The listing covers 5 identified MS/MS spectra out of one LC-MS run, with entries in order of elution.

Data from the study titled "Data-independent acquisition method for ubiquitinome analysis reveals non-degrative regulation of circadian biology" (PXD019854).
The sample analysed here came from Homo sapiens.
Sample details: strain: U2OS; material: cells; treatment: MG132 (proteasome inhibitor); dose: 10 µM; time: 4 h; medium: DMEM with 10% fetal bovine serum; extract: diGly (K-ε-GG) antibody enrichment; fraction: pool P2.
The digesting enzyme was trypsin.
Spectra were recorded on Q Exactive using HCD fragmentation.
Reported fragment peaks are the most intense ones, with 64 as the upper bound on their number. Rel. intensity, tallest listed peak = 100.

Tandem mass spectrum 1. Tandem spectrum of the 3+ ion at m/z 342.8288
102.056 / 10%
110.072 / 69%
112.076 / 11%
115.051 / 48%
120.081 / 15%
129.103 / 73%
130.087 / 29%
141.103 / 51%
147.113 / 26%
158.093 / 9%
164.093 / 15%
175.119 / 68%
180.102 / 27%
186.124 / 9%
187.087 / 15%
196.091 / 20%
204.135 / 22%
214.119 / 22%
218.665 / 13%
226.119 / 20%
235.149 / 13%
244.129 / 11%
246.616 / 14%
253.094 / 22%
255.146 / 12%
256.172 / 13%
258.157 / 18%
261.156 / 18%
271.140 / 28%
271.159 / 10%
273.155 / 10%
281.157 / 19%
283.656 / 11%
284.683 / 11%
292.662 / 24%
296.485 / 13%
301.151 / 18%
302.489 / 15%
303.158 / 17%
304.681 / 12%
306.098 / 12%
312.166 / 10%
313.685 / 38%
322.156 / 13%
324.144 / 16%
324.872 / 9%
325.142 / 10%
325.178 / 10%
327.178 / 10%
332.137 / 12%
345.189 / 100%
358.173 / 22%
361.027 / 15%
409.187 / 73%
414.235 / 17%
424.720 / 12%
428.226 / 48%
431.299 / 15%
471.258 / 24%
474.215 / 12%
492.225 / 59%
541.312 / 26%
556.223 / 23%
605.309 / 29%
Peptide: DK(gg)LM(ox)SM(ox)R
Estimated probability: 99%
Lower-ranked matches: n/a
PTMs: a diglycine remnant of ubiquitin on K2, oxidation on M4 and oxidation on M6; Formula: C39H71N13O15S2; Explained intensity: 31%; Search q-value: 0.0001; Source protein: Cilia- and flagella-associated protein 36 (CFAP36, Q96G28); Residues whose order the peaks leave open: D1-K2
What each peak is:
102.056 / 10% (?)
110.072 / 69% (?)
112.076 / 11% (?)
115.051 / 48% (?)
120.081 / 15% (?)
129.103 / 73% (?)
130.087 / 29% (?)
141.103 / 51% (?)
147.113 / 26% (?)
158.093 / 9% (y1-NH3)
164.093 / 15% (?)
175.119 / 68% (y1)
180.102 / 27% (?)
186.124 / 9% (?)
187.087 / 15% (?)
196.091 / 20% (y3-H2O++)
204.135 / 22% (?)
214.119 / 22% (?)
218.665 / 13% (?)
226.119 / 20% (?)
235.149 / 13% (?)
244.129 / 11% (?)
246.616 / 14% (?)
253.094 / 22% (?)
255.146 / 12% (?)
256.172 / 13% (?)
258.157 / 18% (y2-CH4SO)
261.156 / 18% (?)
271.140 / 28% (?)
271.159 / 10% (?)
273.155 / 10% (?)
281.157 / 19% (?)
283.656 / 11% (?)
284.683 / 11% (?)
292.662 / 24% (?)
296.485 / 13% (?)
301.151 / 18% (?)
302.489 / 15% (?)
303.158 / 17% (?)
304.681 / 12% (?)
306.098 / 12% (?)
312.166 / 10% (?)
313.685 / 38% (?)
322.156 / 13% (y2)
324.144 / 16% (?)
324.872 / 9% (?)
325.142 / 10% (?)
325.178 / 10% (?)
327.178 / 10% (?)
332.137 / 12% (?)
345.189 / 100% (y3-CH4SO)
358.173 / 22% (b2)
361.027 / 15% (?)
409.187 / 73% (y3)
414.235 / 17% (?)
424.720 / 12% (?)
428.226 / 48% (?)
431.299 / 15% (?)
471.258 / 24% (b3)
474.215 / 12% (?)
492.225 / 59% (y4-CH4SO)
541.312 / 26% (?)
556.223 / 23% (y4)
605.309 / 29% (y5-CH4SO)

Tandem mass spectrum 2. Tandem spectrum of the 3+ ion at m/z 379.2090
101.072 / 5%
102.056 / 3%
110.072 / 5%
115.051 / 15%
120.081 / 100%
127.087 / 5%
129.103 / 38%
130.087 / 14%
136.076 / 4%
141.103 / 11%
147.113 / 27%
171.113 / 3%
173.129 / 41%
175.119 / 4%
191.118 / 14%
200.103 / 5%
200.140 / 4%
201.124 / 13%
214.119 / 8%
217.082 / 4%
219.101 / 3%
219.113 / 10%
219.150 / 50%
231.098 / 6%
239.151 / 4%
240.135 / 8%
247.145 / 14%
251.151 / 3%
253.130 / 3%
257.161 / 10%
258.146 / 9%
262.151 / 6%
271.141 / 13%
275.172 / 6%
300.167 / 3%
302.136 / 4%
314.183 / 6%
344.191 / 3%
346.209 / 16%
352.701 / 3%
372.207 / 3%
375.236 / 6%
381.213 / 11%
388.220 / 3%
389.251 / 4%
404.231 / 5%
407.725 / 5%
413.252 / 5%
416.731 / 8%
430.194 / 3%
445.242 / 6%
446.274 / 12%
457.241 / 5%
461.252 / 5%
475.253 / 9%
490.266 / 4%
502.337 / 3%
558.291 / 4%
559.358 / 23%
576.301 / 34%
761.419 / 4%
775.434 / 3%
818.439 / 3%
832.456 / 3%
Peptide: VFAK(gg)TEAQK
Estimated probability: 99%
Lower-ranked matches: n/a
PTMs: a diglycine remnant of ubiquitin on K4; Formula: C50H82N14O16; Explained intensity: 61%; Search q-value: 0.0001; Source protein: Small ribosomal subunit protein mS22 (MRPS22, P82650); Residues whose order the peaks leave open: V1-F2
What each peak is:
101.072 / 5% (Q immonium)
102.056 / 3% (E immonium)
110.072 / 5% (?)
115.051 / 15% (?)
120.081 / 100% (F immonium)
127.087 / 5% (?)
129.103 / 38% (y1-H2O)
130.087 / 14% (y1-NH3)
136.076 / 4% (?)
141.103 / 11% (?)
147.113 / 27% (y1)
171.113 / 3% (?)
173.129 / 41% (?)
175.119 / 4% (?)
191.118 / 14% (internal FA-CO)
200.103 / 5% (internal AQ)
200.140 / 4% (?)
201.124 / 13% (?)
214.119 / 8% (?)
217.082 / 4% (?)
219.101 / 3% (?)
219.113 / 10% (internal FA)
219.150 / 50% (a2)
231.098 / 6% (internal TE)
239.151 / 4% (?)
240.135 / 8% (?)
247.145 / 14% (b2)
251.151 / 3% (?)
253.130 / 3% (?)
257.161 / 10% (y2-H2O)
258.146 / 9% (y2-NH3)
262.151 / 6% (?)
271.141 / 13% (?)
275.172 / 6% (y2)
300.167 / 3% (?)
302.136 / 4% (internal TEA)
314.183 / 6% (internal AK(gg))
344.191 / 3% (internal K(gg)T)
346.209 / 16% (y3)
352.701 / 3% (?)
372.207 / 3% (?)
375.236 / 6% (?)
381.213 / 11% (?)
388.220 / 3% (?)
389.251 / 4% (?)
404.231 / 5% (?)
407.725 / 5% (?)
413.252 / 5% (?)
416.731 / 8% (?)
430.194 / 3% (internal TEAQ)
445.242 / 6% (y7++)
446.274 / 12% (?)
457.241 / 5% (y4-H2O)
461.252 / 5% (internal FAK(gg))
475.253 / 9% (y4)
490.266 / 4% (?)
502.337 / 3% (?)
558.291 / 4% (y5-H2O)
559.358 / 23% (?)
576.301 / 34% (y5)
761.419 / 4% (?)
775.434 / 3% (?)
818.439 / 3% (y6)
832.456 / 3% (?)

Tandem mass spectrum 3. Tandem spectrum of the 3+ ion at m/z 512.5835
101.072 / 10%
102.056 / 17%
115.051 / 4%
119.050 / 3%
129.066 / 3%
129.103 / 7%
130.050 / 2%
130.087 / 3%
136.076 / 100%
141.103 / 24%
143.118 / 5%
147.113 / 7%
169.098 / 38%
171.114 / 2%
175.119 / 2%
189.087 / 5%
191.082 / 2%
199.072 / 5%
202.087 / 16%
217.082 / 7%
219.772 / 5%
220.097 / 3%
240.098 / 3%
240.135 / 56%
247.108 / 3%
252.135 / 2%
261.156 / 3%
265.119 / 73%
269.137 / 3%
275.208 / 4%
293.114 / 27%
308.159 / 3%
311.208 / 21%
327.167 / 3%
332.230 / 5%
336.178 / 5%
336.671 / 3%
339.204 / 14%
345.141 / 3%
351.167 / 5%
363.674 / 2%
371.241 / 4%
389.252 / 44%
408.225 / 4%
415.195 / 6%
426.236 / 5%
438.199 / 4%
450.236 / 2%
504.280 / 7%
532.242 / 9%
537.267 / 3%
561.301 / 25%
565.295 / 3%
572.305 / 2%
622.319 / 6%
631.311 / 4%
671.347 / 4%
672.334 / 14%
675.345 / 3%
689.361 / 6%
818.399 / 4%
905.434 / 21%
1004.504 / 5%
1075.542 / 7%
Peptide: YEPAAVSEQGDK(gg)K
Estimated probability: 99%
Lower-ranked matches: n/a
PTMs: a diglycine remnant of ubiquitin on K12; Formula: C65H102N18O25; Explained intensity: 83%; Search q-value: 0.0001; Source protein: Sodium/potassium-transporting ATPase subunit alpha-1 (ATP1A1, P05023); Residues whose order the peaks leave open: Y1-E2, P3-A4
What each peak is:
101.072 / 10% (Q immonium)
102.056 / 17% (E immonium)
115.051 / 4% (?)
119.050 / 3% (?)
129.066 / 3% (?)
129.103 / 7% (y1-H2O)
130.050 / 2% (?)
130.087 / 3% (y1-NH3)
136.076 / 100% (Y immonium)
141.103 / 24% (internal PA-CO)
143.118 / 5% (internal AV-CO)
147.113 / 7% (y1)
169.098 / 38% (internal PA)
171.114 / 2% (internal AV)
175.119 / 2% (?)
189.087 / 5% (internal SE-CO)
191.082 / 2% (?)
199.072 / 5% (internal SE-H2O)
202.087 / 16% (?)
217.082 / 7% (internal SE)
219.772 / 5% (?)
220.097 / 3% (?)
240.098 / 3% (?)
240.135 / 56% (internal PAA)
247.108 / 3% (?)
252.135 / 2% (?)
261.156 / 3% (?)
265.119 / 73% (a2)
269.137 / 3% (?)
275.208 / 4% (?)
293.114 / 27% (b2)
308.159 / 3% (?)
311.208 / 21% (?)
327.167 / 3% (?)
332.230 / 5% (?)
336.178 / 5% (y5-H2O++)
336.671 / 3% (y5-NH3++)
339.204 / 14% (internal PAAV)
345.141 / 3% (internal SEQ)
351.167 / 5% (?)
363.674 / 2% (?)
371.241 / 4% (y2-H2O)
389.252 / 44% (y2)
408.225 / 4% (?)
415.195 / 6% (internal GDK(gg))
426.236 / 5% (internal PAAVS)
438.199 / 4% (?)
450.236 / 2% (?)
504.280 / 7% (y3)
532.242 / 9% (b5)
537.267 / 3% (?)
561.301 / 25% (y4)
565.295 / 3% (?)
572.305 / 2% (?)
622.319 / 6% (y11++)
631.311 / 4% (b6)
671.347 / 4% (y5-H2O)
672.334 / 14% (y5-NH3)
675.345 / 3% (?)
689.361 / 6% (y5)
818.399 / 4% (y6)
905.434 / 21% (y7)
1004.504 / 5% (y8)
1075.542 / 7% (y9)

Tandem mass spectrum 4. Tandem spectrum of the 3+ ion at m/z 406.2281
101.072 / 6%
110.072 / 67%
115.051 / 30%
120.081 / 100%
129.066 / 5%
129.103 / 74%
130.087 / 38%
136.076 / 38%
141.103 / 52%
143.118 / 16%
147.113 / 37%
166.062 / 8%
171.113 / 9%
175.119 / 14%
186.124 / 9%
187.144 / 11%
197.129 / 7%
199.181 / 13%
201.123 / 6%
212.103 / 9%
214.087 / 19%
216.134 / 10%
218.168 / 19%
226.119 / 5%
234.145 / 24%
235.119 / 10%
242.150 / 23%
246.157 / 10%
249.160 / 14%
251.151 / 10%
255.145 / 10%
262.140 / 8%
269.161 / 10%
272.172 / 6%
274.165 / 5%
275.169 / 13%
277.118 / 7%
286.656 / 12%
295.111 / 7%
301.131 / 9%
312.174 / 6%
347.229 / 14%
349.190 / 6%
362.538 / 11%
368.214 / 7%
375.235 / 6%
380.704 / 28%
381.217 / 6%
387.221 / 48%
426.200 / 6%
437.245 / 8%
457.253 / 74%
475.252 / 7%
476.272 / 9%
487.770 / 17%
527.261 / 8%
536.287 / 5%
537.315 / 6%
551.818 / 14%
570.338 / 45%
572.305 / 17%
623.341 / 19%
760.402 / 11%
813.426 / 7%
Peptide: K(gg)TLHFEISK
Estimated probability: 99%
Lower-ranked matches: n/a
PTMs: a diglycine remnant of ubiquitin on K1; Formula: C55H89N15O16; Explained intensity: 40%; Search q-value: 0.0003; Source protein: Inhibin beta A chain (INHBA, P08476); Residues whose order the peaks leave open: none
What each peak is:
101.072 / 6% (?)
110.072 / 67% (H immonium)
115.051 / 30% (?)
120.081 / 100% (F immonium)
129.066 / 5% (?)
129.103 / 74% (y1-H2O)
130.087 / 38% (y1-NH3)
136.076 / 38% (?)
141.103 / 52% (?)
143.118 / 16% (?)
147.113 / 37% (y1)
166.062 / 8% (?)
171.113 / 9% (?)
175.119 / 14% (?)
186.124 / 9% (?)
187.144 / 11% (?)
197.129 / 7% (?)
199.181 / 13% (?)
201.123 / 6% (?)
212.103 / 9% (?)
214.087 / 19% (?)
216.134 / 10% (y2-H2O)
218.168 / 19% (?)
226.119 / 5% (?)
234.145 / 24% (y2)
235.119 / 10% (?)
242.150 / 23% (?)
246.157 / 10% (?)
249.160 / 14% (?)
251.151 / 10% (?)
255.145 / 10% (?)
262.140 / 8% (?)
269.161 / 10% (?)
272.172 / 6% (?)
274.165 / 5% (?)
275.169 / 13% (?)
277.118 / 7% (?)
286.656 / 12% (?)
295.111 / 7% (?)
301.131 / 9% (?)
312.174 / 6% (y5++)
347.229 / 14% (y3)
349.190 / 6% (?)
362.538 / 11% (?)
368.214 / 7% (?)
375.235 / 6% (?)
380.704 / 28% (y6++)
381.217 / 6% (?)
387.221 / 48% (?)
426.200 / 6% (?)
437.245 / 8% (y7++)
457.253 / 74% (?)
475.252 / 7% (?)
476.272 / 9% (y4)
487.770 / 17% (y8++)
527.261 / 8% (internal LHFE)
536.287 / 5% (?)
537.315 / 6% (?)
551.818 / 14% (?)
570.338 / 45% (?)
572.305 / 17% (?)
623.341 / 19% (y5)
760.402 / 11% (y6)
813.426 / 7% (?)

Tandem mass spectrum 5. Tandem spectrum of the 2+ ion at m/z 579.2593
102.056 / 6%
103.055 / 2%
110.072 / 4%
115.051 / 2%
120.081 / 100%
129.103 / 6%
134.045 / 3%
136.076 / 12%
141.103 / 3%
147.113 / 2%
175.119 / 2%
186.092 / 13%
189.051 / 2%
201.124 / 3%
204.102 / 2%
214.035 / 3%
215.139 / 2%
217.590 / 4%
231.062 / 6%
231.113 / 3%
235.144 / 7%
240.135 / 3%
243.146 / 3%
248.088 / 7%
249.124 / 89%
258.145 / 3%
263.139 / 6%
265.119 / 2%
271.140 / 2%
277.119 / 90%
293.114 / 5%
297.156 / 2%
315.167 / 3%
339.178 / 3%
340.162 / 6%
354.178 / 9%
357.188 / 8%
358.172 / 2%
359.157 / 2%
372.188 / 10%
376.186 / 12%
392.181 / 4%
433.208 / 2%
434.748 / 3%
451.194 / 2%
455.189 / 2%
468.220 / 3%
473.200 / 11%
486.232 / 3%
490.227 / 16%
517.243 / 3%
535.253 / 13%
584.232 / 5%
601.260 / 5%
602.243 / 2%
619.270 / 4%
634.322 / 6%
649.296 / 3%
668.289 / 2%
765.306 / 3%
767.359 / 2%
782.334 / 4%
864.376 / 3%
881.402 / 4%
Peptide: FEVYEK(gg)ND
Estimated probability: 99%
Lower-ranked matches: n/a
PTMs: a diglycine remnant of ubiquitin on K6; Formula: C51H72N12O19; Explained intensity: 82%; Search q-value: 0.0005; Source protein: Dihydrofolate reductase (DHFR, P00374); Residues whose order the peaks leave open: F1-E2
What each peak is:
102.056 / 6% (E immonium)
103.055 / 2% (?)
110.072 / 4% (?)
115.051 / 2% (?)
120.081 / 100% (F immonium)
129.103 / 6% (?)
134.045 / 3% (y1)
136.076 / 12% (Y immonium)
141.103 / 3% (?)
147.113 / 2% (?)
175.119 / 2% (?)
186.092 / 13% (?)
189.051 / 2% (?)
201.124 / 3% (?)
204.102 / 2% (?)
214.035 / 3% (?)
215.139 / 2% (?)
217.590 / 4% (?)
231.062 / 6% (y2-NH3)
231.113 / 3% (?)
235.144 / 7% (internal VY-CO)
240.135 / 3% (?)
243.146 / 3% (?)
248.088 / 7% (y2)
249.124 / 89% (a2)
258.145 / 3% (?)
263.139 / 6% (internal VY)
265.119 / 2% (internal YE-CO)
271.140 / 2% (?)
277.119 / 90% (b2)
293.114 / 5% (internal YE)
297.156 / 2% (?)
315.167 / 3% (?)
339.178 / 3% (?)
340.162 / 6% (?)
354.178 / 9% (internal EK(gg)-H2O)
357.188 / 8% (internal K(gg)N)
358.172 / 2% (?)
359.157 / 2% (?)
372.188 / 10% (internal EK(gg))
376.186 / 12% (b3)
392.181 / 4% (internal EVY)
433.208 / 2% (?)
434.748 / 3% (?)
451.194 / 2% (?)
455.189 / 2% (?)
468.220 / 3% (internal EK(gg)N-H2O)
473.200 / 11% (y3-NH3)
486.232 / 3% (internal EK(gg)N)
490.227 / 16% (y3)
517.243 / 3% (internal YEK(gg)-H2O)
535.253 / 13% (internal YEK(gg))
584.232 / 5% (?)
601.260 / 5% (y4-H2O)
602.243 / 2% (y4-NH3)
619.270 / 4% (y4)
634.322 / 6% (internal VYEK(gg))
649.296 / 3% (internal YEK(gg)N)
668.289 / 2% (b5)
765.306 / 3% (y5-NH3)
767.359 / 2% (?)
782.334 / 4% (y5)
864.376 / 3% (y6-NH3)
881.402 / 4% (y6)